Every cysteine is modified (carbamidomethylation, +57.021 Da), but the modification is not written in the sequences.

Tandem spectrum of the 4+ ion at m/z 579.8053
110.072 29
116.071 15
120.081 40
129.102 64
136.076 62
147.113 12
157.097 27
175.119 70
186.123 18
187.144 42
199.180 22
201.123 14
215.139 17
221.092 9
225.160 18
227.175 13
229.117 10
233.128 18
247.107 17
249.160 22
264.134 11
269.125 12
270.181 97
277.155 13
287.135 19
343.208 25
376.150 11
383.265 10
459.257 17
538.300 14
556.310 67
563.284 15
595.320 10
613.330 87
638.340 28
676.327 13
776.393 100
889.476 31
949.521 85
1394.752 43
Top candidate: QYTLSTIDPYGKPTLSAHPAR
P(correct): 0.45
Could also be: QYTLSTIDPYGKPTISAHPAR (0.45)
The sequence fits with Ile and with Leu.
Fragment annotation, taking the likeliest candidate:
110.072	imm. H
136.076	imm. Y
175.119	y_1
264.134	a_2
343.208	y_3
376.150	b_3-NH3
638.340	y_6
676.327	b_6-H2O
949.521	y_9
1394.752	y_13

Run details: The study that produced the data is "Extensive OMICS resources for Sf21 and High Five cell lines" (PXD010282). Species in the dataset: Spodoptera frugiperda and Trichoplusia ni. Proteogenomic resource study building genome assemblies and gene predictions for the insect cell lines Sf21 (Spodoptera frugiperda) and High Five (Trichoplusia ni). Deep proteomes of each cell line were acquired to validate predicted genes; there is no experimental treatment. Experimental condition: strain: Sf21; material: cells; extract: tryptic peptides, high pH reversed-phase prefractionated; method: MaxQuant Andromeda peak list, HCD FTMS. Proteolytic enzyme: trypsin. Fragment peaks have been charge-reduced to 1+ wherever their charge could be determined.